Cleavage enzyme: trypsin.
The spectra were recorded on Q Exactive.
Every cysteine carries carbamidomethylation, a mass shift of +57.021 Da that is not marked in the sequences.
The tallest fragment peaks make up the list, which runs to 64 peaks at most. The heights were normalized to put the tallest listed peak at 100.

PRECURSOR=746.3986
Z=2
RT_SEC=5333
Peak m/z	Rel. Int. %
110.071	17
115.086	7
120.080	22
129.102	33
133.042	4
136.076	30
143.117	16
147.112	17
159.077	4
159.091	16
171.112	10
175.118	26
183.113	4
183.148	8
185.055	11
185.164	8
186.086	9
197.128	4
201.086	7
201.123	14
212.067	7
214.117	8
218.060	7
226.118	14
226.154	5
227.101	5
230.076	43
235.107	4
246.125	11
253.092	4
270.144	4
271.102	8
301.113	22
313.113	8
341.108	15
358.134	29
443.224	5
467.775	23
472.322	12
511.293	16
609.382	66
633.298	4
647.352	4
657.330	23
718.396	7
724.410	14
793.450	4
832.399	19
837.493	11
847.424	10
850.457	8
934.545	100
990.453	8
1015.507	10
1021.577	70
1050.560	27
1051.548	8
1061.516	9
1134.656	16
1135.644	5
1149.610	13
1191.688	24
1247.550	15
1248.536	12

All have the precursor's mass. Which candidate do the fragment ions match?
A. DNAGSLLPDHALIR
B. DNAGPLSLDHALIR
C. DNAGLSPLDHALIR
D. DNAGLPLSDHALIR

C = DNAGLSPLDHALIR. Ion types: b and y; matched: 11 for A, 10 for B, 14 for C and 11 for D.

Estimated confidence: near certain
Identified fragments:
* 934.55 = y8
* 1021.58 = y9
* 609.38 = y5
* 230.08 = b2
* 358.13 = b4
* 175.12 = y1
* 1191.69 = y11
* 467.78 = y8++
* 301.11 = b3
* 110.07 = imm. H
* 1134.66 = y10
* 511.29 = y9++
* 143.12 = internal GL-CO
* 341.11 = b4-NH3
* 201.12 = internal LS
* 724.41 = y6
* 472.32 = y4
* 837.49 = y7
* 171.11 = internal GL
* 186.09 = internal NA
* 212.07 = b2-H2O
* 647.35 = internal PLDHAL
* 253.09 = internal DH
* 183.11 = internal LS-H2O